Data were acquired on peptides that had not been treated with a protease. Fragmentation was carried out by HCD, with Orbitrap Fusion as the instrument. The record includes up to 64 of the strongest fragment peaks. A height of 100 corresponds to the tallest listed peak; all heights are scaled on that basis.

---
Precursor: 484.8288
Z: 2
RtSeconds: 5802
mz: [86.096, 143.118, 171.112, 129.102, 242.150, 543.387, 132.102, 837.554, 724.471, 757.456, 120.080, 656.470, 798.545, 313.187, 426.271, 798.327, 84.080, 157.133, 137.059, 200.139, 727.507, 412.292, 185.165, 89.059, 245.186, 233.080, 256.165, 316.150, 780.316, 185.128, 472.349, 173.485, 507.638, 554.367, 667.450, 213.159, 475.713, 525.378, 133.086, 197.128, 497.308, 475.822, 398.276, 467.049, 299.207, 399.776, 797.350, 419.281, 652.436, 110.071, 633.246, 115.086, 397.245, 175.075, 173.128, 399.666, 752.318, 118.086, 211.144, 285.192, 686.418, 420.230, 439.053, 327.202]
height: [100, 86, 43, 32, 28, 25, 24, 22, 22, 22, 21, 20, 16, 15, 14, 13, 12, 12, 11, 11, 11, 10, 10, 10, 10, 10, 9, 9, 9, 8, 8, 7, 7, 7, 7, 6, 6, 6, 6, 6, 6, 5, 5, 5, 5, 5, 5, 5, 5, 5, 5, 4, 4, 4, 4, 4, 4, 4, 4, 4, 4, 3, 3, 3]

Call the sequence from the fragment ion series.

The 2+ precursor ion, m/z 484.8288, has neutral mass 967.643 Da.

Reading from the C-terminal end, the y series starts at water plus a proton (19.018):
y1 132.102: +113.084 = L/I
y2 245.186: +113.084 = L/I
y4 472.349: +227.163 = perhaps K + V (order unknown)
y5 543.387: +71.038 = A
y6 656.470: +113.083 = L/I
y7 727.507: +71.037 = A
y8 798.545: +71.038 = A
From the final y ion to the whole peptide (MH+): 170.11 = perhaps A + V, or G + L/I (order unknown)

b ladder as read from the N-terminus, with a proton (1.007) as the base:
b2 171.112: +170.105 = perhaps A + V, or G + L/I (order unknown)
b3 242.150: +71.038 = A
b4 313.187: +71.037 = A
b5 426.271: +113.084 = L/I
b6 497.308: +71.037 = A
b8 724.471: +227.163 = perhaps K + V (order unknown)
b9 837.554: +113.083 = L/I
Last b ion to MH+ minus water: 113.09 = L/I

Combined: <170.105>AALA<227.163>LL. These steps give only the mass of each gap. Any L could be I.

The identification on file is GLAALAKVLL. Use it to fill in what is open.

GL accounts for the 170.105 gap (calc. 170.106).
KV accounts for the 227.163 gap (calc. 227.163).
Calculated mass 967.643 Da; observed 967.643 Da.

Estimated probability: 0.99
Ions assigned:
- immonium K-NH3, 84.08
- immonium L/I, 86.10
- y1, 132.10
- a2, 143.12
- internal LA-CO, 157.13
- b2, 171.11
- internal LA, 185.13
- internal VL-CO, 185.17
- internal AK, 200.14
- internal VL, 213.16
- b3, 242.15
- y2, 245.19
- internal LAA, 256.17
- a4, 285.19
- internal AKV, 299.21
- b4, 313.19
- internal AALA, 327.20
- a5, 398.28
- y8²⁺, 399.78
- internal LAKV, 412.29
- b9²⁺, 419.28
- b5, 426.27
- y4, 472.35
- p-H2O²⁺, 475.82
- b6, 497.31
- y5, 543.39
- y6, 656.47
- b8, 724.47
- y7, 727.51
- y8, 798.55
- b9, 837.55